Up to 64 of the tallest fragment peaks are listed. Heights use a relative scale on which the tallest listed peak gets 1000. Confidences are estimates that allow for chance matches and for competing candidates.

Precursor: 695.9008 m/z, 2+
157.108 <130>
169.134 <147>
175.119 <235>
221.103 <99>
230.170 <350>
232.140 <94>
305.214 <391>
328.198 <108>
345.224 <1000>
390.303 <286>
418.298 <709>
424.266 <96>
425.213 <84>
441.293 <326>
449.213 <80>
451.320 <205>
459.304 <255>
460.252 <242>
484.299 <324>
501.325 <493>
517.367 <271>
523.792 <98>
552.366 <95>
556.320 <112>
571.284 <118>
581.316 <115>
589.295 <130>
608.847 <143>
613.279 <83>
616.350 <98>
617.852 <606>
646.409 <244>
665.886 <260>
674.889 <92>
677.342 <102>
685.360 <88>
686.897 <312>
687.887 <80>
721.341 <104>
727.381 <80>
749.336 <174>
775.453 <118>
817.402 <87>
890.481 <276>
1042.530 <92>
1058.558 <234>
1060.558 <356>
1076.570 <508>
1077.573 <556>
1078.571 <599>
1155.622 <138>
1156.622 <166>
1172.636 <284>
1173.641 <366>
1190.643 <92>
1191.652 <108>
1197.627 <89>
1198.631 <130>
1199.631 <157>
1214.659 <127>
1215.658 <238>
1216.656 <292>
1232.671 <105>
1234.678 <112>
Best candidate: (tmtpro)-LVEEDRIGR
Reliability: 99%
Runners-up: none found
Modified residues: a TMTpro tag on the N-terminus
Formula: C53[13C]7H104N16[15N]2O19
Calculated mass: 1389.7901 Da
Matched intensity: 38%
Protein match: Proline-rich transmembrane protein 2 (Prrt2, D3ZFB6)
Neutral mass: 1389.787 Da
Annotated peaks: 175.12: y1, 232.14: y2, 345.22: y3, 501.33: y4, 616.35: y5, 418.30: b1, 517.37: b2, 646.41: b3, 775.45: b4, 890.48: b5, 523.79: b6^2, 608.85: b8^2, 157.11: y1-18, 328.20: y3-17, 484.30: y4-17, 727.38: y6-18, 390.30: a1, 686.90: parent-18^2, 305.21: tag ion

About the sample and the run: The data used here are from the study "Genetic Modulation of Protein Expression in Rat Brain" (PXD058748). The analysed material came from Rattus norvegicus. The sample: material: whole brain. Enzyme: trypsin. Spectra were acquired by HCD fragmentation; the instrument was Orbitrap Fusion.